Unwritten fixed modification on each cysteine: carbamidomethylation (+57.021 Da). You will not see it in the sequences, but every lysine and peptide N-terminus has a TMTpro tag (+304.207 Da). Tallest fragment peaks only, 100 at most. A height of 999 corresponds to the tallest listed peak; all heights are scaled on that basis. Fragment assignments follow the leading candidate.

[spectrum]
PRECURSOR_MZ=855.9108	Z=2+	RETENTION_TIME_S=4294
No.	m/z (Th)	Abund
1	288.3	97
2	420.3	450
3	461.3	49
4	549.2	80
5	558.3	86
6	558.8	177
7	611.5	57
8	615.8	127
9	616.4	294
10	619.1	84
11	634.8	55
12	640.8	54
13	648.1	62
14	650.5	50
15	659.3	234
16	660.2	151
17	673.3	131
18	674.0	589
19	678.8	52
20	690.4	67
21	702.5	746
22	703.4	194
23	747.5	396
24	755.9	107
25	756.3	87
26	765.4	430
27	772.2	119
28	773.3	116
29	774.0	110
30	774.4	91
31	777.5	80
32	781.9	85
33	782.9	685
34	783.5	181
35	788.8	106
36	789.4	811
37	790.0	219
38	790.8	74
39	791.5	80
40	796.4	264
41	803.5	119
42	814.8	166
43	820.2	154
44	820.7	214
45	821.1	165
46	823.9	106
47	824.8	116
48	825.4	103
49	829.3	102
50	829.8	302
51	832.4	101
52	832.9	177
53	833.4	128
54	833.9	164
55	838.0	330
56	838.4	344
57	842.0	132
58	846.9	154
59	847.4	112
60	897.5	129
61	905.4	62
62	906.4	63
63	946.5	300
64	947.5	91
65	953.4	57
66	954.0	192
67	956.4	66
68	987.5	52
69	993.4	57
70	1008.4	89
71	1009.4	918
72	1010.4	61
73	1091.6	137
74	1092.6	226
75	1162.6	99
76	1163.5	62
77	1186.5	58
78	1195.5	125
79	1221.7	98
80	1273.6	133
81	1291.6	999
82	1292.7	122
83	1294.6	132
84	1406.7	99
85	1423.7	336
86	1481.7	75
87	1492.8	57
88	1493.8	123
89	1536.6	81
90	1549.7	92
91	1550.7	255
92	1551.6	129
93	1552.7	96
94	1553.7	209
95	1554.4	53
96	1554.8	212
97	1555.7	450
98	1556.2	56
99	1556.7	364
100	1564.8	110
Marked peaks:
288.3  y2
702.5  y5
946.5  y7
1162.6  y9
1291.6  y10
420.3  b1
549.2  b2
765.4  b4
1009.4  b6
1195.5  b7
1294.6  b8
1423.7  b9
1536.6  b10
1273.6  y10-18
747.5  b4-18
846.9  precursor-18^2
703.4  y5 isotope
947.5  y7 isotope
1010.4  b6 isotope
1163.5  y9 isotope
1292.7  y10 isotope
Candidates, best first:
- DETDEDWVELR	0.99
Modified residues: only the fixed ones; Calculated mass: 1709.8069 Da; Precursor mass error: +0.1 ppm; Bond coverage: 8 of 10; Source protein: VOC domain-containing protein (KY5_3216c, A0A291Q9X0); Organism: Streptomyces formicae; Measured neutral mass: 1709.807 Da

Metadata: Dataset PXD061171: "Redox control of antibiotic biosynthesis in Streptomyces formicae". This one is from Streptomyces formicae. Recorded for this sample: material: whole-cell biomass; medium: SFM agar; time: 5 days growth. Cleaved with trypsin. The fragmentation method was CID, and the measurements were made on Orbitrap Eclipse. Fragment masses are of low resolution, good to about 0.5 m/z.